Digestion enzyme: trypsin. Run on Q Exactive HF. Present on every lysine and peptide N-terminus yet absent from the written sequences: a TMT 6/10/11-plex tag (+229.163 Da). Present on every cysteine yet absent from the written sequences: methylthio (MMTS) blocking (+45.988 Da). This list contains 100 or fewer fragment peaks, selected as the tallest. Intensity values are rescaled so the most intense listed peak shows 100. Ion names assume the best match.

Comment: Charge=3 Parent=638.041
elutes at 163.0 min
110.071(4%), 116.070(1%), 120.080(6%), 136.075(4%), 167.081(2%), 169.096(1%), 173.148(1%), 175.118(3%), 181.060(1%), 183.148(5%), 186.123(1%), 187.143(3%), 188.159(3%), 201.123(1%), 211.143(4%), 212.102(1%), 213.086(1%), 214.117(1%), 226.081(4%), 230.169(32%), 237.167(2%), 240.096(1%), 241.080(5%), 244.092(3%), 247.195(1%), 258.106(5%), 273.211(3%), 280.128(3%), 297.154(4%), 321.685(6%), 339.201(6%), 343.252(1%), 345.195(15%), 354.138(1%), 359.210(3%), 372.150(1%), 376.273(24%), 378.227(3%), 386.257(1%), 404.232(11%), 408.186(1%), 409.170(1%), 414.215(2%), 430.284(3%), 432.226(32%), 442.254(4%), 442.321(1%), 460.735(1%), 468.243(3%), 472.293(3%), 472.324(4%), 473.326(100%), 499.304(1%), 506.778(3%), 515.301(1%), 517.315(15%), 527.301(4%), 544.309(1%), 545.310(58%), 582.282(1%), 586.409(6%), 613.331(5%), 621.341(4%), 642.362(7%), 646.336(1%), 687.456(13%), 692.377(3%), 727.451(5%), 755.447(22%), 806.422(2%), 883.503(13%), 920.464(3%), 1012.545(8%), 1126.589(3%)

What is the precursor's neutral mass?
From (m/z − 1.00728) × 3 we get 1911.101 Da.

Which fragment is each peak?
m/z 376.273: y1
m/z 473.326: y2
m/z 237.167: y2 2+
m/z 586.409: y3
m/z 687.456: y4
m/z 345.195: b1
m/z 432.226: b2
m/z 545.310: b3
m/z 642.362: b4
m/z 755.447: b5
m/z 883.503: b6
m/z 1012.545: b7
m/z 1126.589: b8
m/z 414.215: b2-H2O
m/z 527.301: b3-H2O
m/z 404.232: a2
m/z 517.315: a3
m/z 727.451: a5
m/z 183.148: internal-LP-CO
m/z 186.123: internal-NV-CO
m/z 201.123: internal-SL
m/z 211.143: internal-LP
m/z 214.117: internal-NV
m/z 226.081: internal-EN-H2O
m/z 240.096: internal-QE-H2O
m/z 244.092: internal-EN
m/z 258.106: internal-QE
m/z 339.201: internal-PLQ
m/z 354.138: internal-QEN-H2O
m/z 372.150: internal-QEN
m/z 468.243: internal-PLQE
m/z 582.282: internal-PLQEN
m/z 230.169: tag ion

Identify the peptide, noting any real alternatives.
1. DSLPLQENVTIPK - high

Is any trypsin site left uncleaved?
No missed cleavages.